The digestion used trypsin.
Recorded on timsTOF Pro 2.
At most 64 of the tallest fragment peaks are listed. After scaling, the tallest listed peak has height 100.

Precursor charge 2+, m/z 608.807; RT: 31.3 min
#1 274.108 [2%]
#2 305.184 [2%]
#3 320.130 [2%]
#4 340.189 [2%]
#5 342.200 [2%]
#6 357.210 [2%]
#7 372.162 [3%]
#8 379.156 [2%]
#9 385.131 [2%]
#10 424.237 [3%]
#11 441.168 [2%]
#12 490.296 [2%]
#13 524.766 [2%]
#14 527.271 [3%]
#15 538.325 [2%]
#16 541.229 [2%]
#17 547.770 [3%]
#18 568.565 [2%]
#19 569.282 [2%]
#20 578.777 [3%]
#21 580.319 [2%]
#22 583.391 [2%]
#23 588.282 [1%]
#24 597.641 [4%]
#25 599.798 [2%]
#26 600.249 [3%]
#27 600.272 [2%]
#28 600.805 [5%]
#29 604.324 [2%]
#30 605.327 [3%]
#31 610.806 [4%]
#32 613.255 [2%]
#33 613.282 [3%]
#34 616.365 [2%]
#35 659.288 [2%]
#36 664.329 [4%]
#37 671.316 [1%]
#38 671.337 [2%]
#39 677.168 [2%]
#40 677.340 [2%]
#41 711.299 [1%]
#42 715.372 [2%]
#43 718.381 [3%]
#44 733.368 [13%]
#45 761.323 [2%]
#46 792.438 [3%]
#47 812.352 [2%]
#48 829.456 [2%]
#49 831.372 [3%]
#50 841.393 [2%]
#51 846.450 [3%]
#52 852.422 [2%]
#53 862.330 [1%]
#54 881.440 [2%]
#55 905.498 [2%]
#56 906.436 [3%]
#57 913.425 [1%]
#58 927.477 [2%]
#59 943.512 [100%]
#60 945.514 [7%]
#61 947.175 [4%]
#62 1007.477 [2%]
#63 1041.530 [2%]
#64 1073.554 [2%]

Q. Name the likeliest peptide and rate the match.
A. {"SGEPIEDLATGK": "almost certain, 99%"}

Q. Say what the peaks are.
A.
- 305.184: y3
- 604.324: y6
- 733.368: y7
- 846.450: y8
- 943.512: y9
- 274.108: b3
- 613.282: b6
- 841.393: b8
- 715.372: y7-H2O
- 599.798: precursor-H2O++
- 340.189: int. EPI